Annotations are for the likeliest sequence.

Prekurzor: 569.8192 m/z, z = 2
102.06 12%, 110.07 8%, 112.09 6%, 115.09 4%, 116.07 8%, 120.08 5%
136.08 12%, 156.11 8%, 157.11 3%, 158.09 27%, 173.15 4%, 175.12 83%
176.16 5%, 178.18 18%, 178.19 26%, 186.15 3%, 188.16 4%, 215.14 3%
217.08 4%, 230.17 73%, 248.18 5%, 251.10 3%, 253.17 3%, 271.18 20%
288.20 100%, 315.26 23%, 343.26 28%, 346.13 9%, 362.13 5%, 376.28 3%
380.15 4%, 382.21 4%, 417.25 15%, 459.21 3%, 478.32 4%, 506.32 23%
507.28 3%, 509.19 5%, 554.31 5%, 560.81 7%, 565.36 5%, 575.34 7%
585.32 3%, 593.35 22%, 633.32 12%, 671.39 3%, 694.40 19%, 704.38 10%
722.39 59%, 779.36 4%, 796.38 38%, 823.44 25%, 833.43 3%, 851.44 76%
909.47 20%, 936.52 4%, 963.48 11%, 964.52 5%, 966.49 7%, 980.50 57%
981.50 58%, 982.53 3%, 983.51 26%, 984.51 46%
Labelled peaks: {"175.12": "y1", "288.20": "y2", "417.25": "y3", "633.32": "y5", "796.38": "y6", "343.26": "b1", "506.32": "b2", "593.35": "b3", "722.39": "b4", "851.44": "b5", "964.52": "b6", "157.11": "y1-H2O", "158.09": "y1-NH3", "271.18": "y2-NH3", "779.36": "y6-NH3", "575.34": "b3-H2O", "704.38": "b4-H2O", "833.43": "b5-H2O", "315.26": "a1", "478.32": "a2", "565.36": "a3", "694.40": "a4", "823.44": "a5", "936.52": "a6", "560.81": "precursor-H2O²⁺", "217.08": "SE internal", "251.10": "YS internal", "346.13": "SEE internal", "362.13": "YSE-H2O internal", "380.15": "YSE internal", "459.21": "SEEL internal", "509.19": "YSEE internal", "102.06": "imm. E", "112.09": "imm. R-NH3", "136.08": "imm. Y", "230.17": "intact tag"}
Best hit: (+229.16)-IYSEELR (prob. 99%)
PTMs: a TMT 6/10/11-plex tag on the N-terminus | Monoisotopic mass: 1137.6233 Da | Error: +0.5 ppm | Intensity explained: 68% | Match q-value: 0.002 | Precursor neutral mass: 1137.624 Da | Cleavage: one end was not made by the enzyme | Stretches of unproven order: none

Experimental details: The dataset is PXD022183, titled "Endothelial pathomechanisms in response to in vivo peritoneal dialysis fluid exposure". The material is from Homo sapiens. Micro-dissected arteriolar rings lysed in urea/thiourea/CHAPS buffer, FASP tryptic digestion, TMT 10-plex labelling, pooled, high-pH reverse-phase offline fractionation, low-pH nano-LC-MS/MS with data-dependent top-15 HCD on Orbitrap. Proteolytic enzyme: trypsin. The mass spectrometer used was Q Exactive, with HCD as the fragmentation method.